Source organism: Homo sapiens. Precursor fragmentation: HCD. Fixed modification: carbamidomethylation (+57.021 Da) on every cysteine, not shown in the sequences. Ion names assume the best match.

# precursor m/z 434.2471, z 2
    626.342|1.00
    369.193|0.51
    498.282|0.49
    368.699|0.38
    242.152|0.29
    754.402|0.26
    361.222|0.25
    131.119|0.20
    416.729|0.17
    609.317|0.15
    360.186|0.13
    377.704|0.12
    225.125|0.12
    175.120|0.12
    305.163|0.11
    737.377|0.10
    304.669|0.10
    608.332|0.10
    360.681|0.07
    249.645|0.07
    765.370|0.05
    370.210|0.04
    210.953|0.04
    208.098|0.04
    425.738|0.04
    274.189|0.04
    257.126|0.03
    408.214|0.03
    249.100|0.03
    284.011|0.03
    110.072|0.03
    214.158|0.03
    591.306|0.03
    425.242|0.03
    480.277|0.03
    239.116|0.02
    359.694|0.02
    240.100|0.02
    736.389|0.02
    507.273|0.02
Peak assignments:
175.12  y(1)
274.19  y(2)
361.22  y(3)
498.28  y(4)
249.65  y(4)^2
626.34  y(5)
754.40  y(6)
377.70  y(6)^2
242.15  b(2)
370.21  b(3)
507.27  b(4)
480.28  y(4)-18
608.33  y(5)-18
609.32  y(5)-17
304.67  y(5)-18^2
305.16  y(5)-17^2
736.39  y(6)-18
737.38  y(6)-17
368.70  y(6)-18^2
369.19  y(6)-17^2
225.13  b(2)-17
214.16  a(2)
425.24  parent-18^2
425.74  parent-17^2
257.13  internal-QQ
110.07  H immonium
Putative peptide: IQQHSVR
How sure: secure, 99%
Other possibilities: nothing close
Modified residues: none | Molecular formula: C36H62N14O11 | Monoisotopic mass: 866.4722 Da | Precursor error: +8.5 ppm | Backbone bonds with an ion: 6 of 6 | Protein: Disintegrin and metalloproteinase domain-containing protein 17 (ADAM17, P78536) | Protein positions: 50-56 | Protein's organism: Homo sapiens | Neutral mass: 866.480 Da | Residues the ladder does not order: none